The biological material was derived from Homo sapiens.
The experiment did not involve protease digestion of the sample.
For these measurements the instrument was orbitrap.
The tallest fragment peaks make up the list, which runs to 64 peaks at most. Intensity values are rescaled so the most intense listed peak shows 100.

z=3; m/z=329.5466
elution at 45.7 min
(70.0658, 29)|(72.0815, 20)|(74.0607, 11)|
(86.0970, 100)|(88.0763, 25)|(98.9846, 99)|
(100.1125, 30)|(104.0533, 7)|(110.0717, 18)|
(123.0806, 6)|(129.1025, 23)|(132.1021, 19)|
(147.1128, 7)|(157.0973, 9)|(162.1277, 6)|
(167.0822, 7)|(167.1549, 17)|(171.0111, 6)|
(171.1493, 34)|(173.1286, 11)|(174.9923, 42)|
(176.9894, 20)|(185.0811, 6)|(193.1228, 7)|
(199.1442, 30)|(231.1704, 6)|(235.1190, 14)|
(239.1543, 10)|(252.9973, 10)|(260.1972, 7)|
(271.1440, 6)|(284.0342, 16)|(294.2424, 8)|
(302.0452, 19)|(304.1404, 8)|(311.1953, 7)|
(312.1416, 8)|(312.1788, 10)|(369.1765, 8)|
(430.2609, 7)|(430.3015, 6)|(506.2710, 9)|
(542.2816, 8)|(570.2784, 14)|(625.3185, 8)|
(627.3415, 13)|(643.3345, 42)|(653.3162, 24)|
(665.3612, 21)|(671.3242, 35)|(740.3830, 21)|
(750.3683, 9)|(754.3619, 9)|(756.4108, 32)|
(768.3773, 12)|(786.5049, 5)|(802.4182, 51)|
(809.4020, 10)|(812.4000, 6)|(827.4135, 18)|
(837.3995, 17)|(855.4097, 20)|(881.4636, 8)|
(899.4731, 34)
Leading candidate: TVKEVGLLK (prob. 90%)
Molecular formula: C45H83N11O13
Calculated monoisotopic mass: 985.6172 Da
Precursor mass error: +0.8 ppm
Backbone bonds with an ion: 4 of 8
Species: Homo sapiens
Precursor neutral mass: 985.618 Da
Residues whose order the peaks leave open: T1-V2, K3-V5, G6-L7
Fragment matches: 72.08 Imm-V; 74.06 y1(2+); 86.10 Imm-L/I; 129.10 y1-H2O; 147.11 y1; 173.13 a2; 260.20 y2; 430.30 y4; 786.50 y7